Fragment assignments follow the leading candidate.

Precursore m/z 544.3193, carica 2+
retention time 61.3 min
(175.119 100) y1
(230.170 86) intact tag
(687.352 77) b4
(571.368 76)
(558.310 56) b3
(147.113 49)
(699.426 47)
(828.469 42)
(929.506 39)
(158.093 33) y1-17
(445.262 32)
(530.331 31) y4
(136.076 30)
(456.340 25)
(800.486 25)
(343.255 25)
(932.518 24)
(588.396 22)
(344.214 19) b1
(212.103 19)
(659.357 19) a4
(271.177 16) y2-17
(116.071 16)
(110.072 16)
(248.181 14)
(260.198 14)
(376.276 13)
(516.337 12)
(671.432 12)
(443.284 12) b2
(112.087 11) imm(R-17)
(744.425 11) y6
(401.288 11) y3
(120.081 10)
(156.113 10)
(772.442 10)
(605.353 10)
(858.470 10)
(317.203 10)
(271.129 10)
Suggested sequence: [TMT6plex]-NVDEILR
Confidence: 50%
Not ruled out: [TMT6plex]-NVDELLR - 50%
Leucine and isoleucine cannot be told apart here.
Neutral mass: 1086.624 Da

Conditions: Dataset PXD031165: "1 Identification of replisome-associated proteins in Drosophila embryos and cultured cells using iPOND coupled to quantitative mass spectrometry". Taxon: Drosophila melanogaster. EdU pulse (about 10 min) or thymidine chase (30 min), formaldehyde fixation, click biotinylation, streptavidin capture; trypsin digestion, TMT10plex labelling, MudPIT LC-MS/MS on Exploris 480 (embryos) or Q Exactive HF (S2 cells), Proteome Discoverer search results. The digestion used trypsin. Frag. method: HCD.